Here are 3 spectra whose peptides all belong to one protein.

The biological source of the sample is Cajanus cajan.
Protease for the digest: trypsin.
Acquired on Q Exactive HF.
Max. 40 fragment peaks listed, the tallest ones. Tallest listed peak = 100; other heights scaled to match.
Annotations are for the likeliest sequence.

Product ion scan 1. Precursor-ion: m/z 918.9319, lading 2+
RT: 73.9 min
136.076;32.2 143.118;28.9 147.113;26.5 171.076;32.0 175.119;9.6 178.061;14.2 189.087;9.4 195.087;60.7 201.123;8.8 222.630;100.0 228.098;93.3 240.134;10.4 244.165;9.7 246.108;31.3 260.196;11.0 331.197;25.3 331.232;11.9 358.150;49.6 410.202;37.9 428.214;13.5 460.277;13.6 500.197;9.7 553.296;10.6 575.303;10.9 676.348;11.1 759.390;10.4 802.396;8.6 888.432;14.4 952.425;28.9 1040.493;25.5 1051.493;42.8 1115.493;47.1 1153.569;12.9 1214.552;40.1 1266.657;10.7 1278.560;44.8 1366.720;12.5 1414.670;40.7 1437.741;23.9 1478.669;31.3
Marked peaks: 228.098 b3-H2O, 1115.493 y9, 1278.560 y10, 1051.493 y9-CH4SO, 1414.670 y12-CH4SO, 1214.552 y10-CH4SO, 136.076 imm(Y), 171.076 b2-H2O, 246.108 b3, 1478.669 y12, 952.425 y8, 147.113 y1, 888.432 y8-CH4SO, 460.277 y4, 428.214 b5-H2O, 331.232 y3, 676.348 y6, 260.196 y2, 575.303 y5, 759.390 y7-CH4SO, 189.087 b2, 201.123 int(IS)
Proposed sequence: STGISLYYEM[+15.9949]TDEALK
Confidence: 99%

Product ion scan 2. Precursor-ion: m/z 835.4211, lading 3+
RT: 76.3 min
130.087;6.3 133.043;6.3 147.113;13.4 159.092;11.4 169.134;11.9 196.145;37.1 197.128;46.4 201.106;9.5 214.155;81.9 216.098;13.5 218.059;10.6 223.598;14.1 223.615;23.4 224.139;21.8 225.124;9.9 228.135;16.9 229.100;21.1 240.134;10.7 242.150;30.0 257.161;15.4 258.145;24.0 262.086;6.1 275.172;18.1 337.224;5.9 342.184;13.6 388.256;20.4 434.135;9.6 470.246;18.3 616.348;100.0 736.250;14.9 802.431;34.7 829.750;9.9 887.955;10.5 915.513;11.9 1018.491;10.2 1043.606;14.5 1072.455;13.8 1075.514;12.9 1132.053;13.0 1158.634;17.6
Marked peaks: 616.348 y5, 214.155 a2, 802.431 y6, 242.150 b2, 258.145 y2-NH3, 224.139 b2-H2O, 229.100 int(PM), 388.256 y3, 470.246 int(PMLQ), 275.172 y2, 1158.634 y9, 228.135 int(IN), 257.161 y2-H2O, 1043.606 y8, 1072.455 b9-H2O, 342.184 int(PML), 216.098 int(NT), 147.113 y1, 1132.053 y18^2, 1075.514 y17^2, 915.513 y7, 159.092 imm(W), 887.955 y14^2, 1018.491 y16^2, 829.750 p-NH3^3, 225.124 b2-NH3, 201.106 int(PM-CO), 130.087 y1-NH3, 133.043 imm(C(cam)), 262.086 int(TC[+57.0215]), 337.224 b3-H2O
Proposed sequence: QIINTC[+57.0215]MNDQKDKLWPMLQK
Confidence: 99%

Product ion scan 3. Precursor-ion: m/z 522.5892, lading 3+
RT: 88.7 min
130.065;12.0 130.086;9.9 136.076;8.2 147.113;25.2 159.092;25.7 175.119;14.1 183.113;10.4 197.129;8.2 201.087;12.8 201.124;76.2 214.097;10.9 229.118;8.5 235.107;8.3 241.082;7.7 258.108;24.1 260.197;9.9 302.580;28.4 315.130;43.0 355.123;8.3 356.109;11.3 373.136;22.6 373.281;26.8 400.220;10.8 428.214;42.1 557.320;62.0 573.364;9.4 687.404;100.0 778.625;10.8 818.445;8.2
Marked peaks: 687.404 y7, 201.124 a2, 315.130 int(GGAE), 373.281 y3, 147.113 y1, 258.108 int(QE), 373.136 int(QED), 201.087 int(AE), 260.197 y2, 130.086 y1-NH3, 573.364 y5, 229.118 b2, 355.123 int(QED-H2O), 818.445 y8
Proposed sequence: DLQEDFMGGAEIIK
Confidence: 99%

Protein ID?
Elongation factor 2 (KK1_029179, A0A151S2W2).

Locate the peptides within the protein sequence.
STGISLYYEMTDEALK (60-75), QIINTCMNDQKDKLWPMLQK (269-288), DLQEDFMGGAEIIK (532-545).

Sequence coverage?
Coverage by residue: 50 of 831 (6%).